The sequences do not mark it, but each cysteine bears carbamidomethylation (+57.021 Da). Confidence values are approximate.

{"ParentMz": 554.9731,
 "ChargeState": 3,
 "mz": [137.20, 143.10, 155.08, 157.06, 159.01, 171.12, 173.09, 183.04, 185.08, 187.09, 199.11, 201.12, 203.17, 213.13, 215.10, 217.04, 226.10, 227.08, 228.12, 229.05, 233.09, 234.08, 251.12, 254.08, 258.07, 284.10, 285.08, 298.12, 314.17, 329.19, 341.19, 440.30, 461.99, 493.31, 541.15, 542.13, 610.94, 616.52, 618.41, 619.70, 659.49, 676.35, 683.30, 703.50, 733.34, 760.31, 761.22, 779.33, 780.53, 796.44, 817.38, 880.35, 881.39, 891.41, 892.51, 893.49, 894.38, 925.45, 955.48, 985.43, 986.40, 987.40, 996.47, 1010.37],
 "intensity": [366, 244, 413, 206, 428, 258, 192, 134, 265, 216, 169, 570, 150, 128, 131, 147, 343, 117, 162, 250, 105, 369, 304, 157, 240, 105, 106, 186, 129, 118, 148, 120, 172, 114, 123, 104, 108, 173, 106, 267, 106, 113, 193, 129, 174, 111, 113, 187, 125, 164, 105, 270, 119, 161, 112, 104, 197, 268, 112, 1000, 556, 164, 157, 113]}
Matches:
1) TGVAVNK(+8)PAEFTVDAK(+8)	0.99
Molecular formula: C61[13C]12H119N15[15N]4O24
Monoisotopic mass: 1661.8959 Da
Mass error: +0.9 ppm
Explained intensity: 32%
Bonds covered: 11 of 15
Observed mass: 1661.897 Da
Stretches of unproven order: T1-G2, N6-K7, P8-A9, E10-F11
Fragment matches:
- 155.08: y1
- 159.01: b2
- 171.12: y3²⁺
- 226.10: y2
- 258.07: b3
- 329.19: b4
- 341.19: y3
- 440.30: y4
- 493.31: y9²⁺
- 541.15: y5
- 618.41: y11²⁺
- 703.50: y13²⁺
- 817.38: y7
- 985.43: y9
- 986.40: y9 13C

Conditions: The biological material was derived from Homo sapiens. Mass spectrometer: Orbitrap Fusion. Fragment masses are of low resolution, good to about 0.5 m/z.